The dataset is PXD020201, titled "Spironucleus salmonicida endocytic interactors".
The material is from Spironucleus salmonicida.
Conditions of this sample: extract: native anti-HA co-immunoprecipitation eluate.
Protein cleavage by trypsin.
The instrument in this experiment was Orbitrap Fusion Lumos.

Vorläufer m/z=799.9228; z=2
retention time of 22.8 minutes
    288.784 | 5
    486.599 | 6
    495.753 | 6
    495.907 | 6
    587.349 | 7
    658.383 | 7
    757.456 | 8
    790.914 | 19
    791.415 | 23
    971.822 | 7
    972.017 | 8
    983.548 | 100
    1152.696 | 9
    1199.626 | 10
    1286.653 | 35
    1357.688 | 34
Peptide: QLASSEPEVAQQLAK
Assignment confidence: 99%
Alternative assignments: none close
PTMs: none; Share of listed intensity explained: 84%; Protein: Pyruvate-flavodoxin oxidoreductase 3 (SS50377_15961, K7REL0); Observed mass: 1597.831 Da; Residues whose order the peaks leave open: Q1-L2, S5-E6, P7-E8, Q11-K15
Interpreted peaks:
    288.784 | 5 none
    486.599 | 6 none
    495.753 | 6 none
    495.907 | 6 none
    587.349 | 7 y5
    658.383 | 7 y6
    757.456 | 8 y7
    790.914 | 19 precursor-H2O²⁺
    791.415 | 23 precursor-NH3²⁺
    971.822 | 7 none
    972.017 | 8 none
    983.548 | 100 y9
    1152.696 | 9 none
    1199.626 | 10 y11
    1286.653 | 35 y12
    1357.688 | 34 y13